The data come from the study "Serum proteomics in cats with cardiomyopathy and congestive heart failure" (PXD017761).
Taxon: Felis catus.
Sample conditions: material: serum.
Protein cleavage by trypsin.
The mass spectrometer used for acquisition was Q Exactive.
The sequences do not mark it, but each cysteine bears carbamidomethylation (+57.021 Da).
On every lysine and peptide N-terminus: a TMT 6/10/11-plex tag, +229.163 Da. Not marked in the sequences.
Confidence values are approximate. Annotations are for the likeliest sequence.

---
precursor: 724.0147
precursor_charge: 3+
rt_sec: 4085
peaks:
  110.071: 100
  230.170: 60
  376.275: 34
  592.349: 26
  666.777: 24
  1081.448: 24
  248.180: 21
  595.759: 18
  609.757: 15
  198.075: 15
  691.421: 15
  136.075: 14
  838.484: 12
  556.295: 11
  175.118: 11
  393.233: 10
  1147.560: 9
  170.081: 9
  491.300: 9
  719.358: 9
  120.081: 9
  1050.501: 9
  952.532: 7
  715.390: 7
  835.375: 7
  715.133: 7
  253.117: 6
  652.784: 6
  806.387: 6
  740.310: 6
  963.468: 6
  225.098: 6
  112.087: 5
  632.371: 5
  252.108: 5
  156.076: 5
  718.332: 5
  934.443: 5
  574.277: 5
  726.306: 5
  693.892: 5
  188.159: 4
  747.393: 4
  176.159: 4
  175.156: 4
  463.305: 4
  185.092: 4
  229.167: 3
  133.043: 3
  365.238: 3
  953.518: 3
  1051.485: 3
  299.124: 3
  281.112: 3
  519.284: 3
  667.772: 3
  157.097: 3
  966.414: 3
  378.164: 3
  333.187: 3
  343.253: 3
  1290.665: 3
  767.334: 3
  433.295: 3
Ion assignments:
y1: 376.275
y2: 491.300
y3: 592.349
y4: 691.421
y5: 838.484
y6: 952.532
b1: 393.233
b2: 556.295
b3: 719.358
b4: 806.387
b5: 966.414
b6: 1081.448
b7^2: 609.757
b8^2: 666.777
b9^2: 740.310
a1: 365.238
precursor-NH3^3: 718.332
int. HN: 252.108
imm(H): 110.071
imm(F): 120.081
imm(C(cam)): 133.043
imm(Y): 136.075
cleaved tag: 230.170
Proposed peptide: YYYSCDHNFVTDK (prob. 0.99)
Theoretical neutral mass: 2169.0243 Da
Backbone bonds with an ion: 12 of 12
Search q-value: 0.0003
Source protein: Sushi domain-containing protein (A0ABI7ZLC8)
Order not fixed by the main ion series: none